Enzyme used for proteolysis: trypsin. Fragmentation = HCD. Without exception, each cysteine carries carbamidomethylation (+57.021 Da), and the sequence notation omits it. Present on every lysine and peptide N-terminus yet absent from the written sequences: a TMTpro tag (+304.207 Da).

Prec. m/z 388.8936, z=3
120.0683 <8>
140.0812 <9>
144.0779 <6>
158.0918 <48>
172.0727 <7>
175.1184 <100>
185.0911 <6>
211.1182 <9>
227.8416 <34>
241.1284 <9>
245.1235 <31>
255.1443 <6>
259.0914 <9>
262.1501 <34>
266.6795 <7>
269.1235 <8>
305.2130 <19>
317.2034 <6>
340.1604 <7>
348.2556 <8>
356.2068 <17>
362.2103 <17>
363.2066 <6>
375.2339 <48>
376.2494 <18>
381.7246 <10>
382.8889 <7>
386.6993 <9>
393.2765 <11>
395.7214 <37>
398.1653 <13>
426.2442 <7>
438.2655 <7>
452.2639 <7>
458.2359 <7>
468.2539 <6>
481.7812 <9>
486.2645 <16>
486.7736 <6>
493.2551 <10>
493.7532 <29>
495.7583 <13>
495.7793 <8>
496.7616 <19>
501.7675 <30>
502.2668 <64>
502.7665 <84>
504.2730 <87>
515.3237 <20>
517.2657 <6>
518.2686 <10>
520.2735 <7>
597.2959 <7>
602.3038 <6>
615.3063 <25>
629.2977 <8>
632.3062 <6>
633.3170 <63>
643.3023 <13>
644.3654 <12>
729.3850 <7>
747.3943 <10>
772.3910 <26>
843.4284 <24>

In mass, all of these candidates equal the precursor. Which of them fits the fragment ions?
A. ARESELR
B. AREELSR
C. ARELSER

B, i.e. AREELSR. The b and y ions that match come to 6 for A, 10 for B and 6 for C.

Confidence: 99%
Annotated peaks: y1-NH3 (158.0918), y1 (175.1184), y2-NH3 (245.1235), internal EE (259.0914), y2 (262.1501), b2^2 (266.6795), tag ion (305.2130), a1 (348.2556), y3 (375.2339), b1 (376.2494), p-H2O^3 (382.8889), y6-NH3^2 (386.6993), b4^2 (395.7214), b5^2 (452.2639), y4-H2O (486.2645), b6-H2O^2 (486.7736), b6^2 (495.7793), y4 (504.2730), b2-NH3 (515.3237), y5-H2O (615.3063), y5 (633.3170), b3-NH3 (644.3654), y6-NH3 (772.3910)